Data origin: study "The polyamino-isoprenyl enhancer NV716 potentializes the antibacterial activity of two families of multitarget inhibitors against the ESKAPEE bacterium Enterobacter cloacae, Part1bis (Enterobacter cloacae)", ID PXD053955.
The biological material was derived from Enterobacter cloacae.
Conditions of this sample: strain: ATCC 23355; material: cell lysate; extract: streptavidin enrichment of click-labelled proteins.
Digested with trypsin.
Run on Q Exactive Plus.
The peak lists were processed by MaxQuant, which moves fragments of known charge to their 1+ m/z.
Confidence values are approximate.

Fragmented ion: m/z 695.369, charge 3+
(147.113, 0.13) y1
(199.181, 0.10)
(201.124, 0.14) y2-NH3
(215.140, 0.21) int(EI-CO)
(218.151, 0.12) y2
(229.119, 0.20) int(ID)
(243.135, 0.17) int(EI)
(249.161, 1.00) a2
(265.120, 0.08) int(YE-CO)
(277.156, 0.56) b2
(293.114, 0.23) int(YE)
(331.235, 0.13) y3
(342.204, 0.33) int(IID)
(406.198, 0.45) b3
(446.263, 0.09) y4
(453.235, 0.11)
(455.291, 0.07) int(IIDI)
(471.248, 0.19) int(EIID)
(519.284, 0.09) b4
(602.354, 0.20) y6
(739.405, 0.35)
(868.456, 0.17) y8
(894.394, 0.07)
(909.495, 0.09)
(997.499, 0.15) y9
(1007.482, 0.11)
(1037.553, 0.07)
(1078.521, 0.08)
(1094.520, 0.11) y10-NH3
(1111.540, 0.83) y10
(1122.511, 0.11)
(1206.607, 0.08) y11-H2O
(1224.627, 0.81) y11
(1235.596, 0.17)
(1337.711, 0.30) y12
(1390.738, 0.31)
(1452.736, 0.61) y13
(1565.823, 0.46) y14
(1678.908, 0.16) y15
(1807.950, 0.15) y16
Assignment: LYEIIDIINEEHGVDLAK
P(correct): 99%
Mods: none
Chemical formula: C94H150N22O31
Calculated monoisotopic mass: 2083.0837 Da
Explained intensity: 84%
Cleavages seen: 14 of 17
Order taken from the database: L1-Y2, E11-H12, G13-V14